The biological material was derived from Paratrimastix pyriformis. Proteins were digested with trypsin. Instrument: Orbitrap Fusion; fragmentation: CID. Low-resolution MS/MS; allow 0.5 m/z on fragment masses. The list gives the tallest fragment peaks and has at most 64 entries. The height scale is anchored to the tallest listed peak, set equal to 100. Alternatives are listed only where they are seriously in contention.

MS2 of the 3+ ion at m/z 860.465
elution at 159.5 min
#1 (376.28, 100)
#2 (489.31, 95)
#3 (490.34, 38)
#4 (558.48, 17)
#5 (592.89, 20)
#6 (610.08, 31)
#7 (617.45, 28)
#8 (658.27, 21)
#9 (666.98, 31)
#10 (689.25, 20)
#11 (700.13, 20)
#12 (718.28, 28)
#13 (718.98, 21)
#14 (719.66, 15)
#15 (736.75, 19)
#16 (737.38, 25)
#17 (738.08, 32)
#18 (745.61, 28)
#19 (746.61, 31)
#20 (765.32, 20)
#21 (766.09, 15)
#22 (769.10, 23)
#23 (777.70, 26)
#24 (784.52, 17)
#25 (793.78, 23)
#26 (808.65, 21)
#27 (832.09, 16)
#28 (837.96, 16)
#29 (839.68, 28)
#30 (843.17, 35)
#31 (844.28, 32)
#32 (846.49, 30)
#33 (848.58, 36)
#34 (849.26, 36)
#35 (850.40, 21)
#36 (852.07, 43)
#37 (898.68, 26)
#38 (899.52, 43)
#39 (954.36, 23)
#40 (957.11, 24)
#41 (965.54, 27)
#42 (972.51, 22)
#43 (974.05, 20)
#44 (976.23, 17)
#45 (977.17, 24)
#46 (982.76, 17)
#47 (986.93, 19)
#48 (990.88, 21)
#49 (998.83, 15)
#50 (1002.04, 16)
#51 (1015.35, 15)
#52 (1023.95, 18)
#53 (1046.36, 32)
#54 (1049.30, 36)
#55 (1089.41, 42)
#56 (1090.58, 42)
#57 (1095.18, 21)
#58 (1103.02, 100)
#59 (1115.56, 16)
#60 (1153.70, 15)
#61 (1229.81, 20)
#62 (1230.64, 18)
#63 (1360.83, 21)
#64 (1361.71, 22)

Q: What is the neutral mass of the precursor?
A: Evaluating 3 × (m/z − 1.00728) gives 2578.373 Da.

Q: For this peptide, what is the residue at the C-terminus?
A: K, lysine.

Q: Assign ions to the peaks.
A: 376.28: y_1 | 489.31: y_2 | 490.34: y_2 isotope | 617.45: y_3 | 666.98: y_10 2+ | 718.28: y_4 | 832.09: b_16 2+ | 846.49: y_5 | 974.05: y_16 2+ | 1023.95: y_17 2+ | 1046.36: b_20 2+ | 1089.41: b_10 | 1103.02: b_21 2+ | 1115.56: y_8-NH3 | 1360.83: b_13 | 1361.71: b_13 isotope

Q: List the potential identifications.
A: AAVYEVDDLLSALSNTAQTQLK[TMT6plex] (near certain)

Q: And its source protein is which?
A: SPFH domain/Band 7 family protein (PAPYR_3685, A0ABQ8UNB1), residues 126 to 147.

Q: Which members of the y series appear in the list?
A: y1, y2, y3, y4, y5, y10, y16 and y17.

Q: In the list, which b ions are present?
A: b10, b13, b16, b20 and b21.

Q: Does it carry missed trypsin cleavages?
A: No missed sites.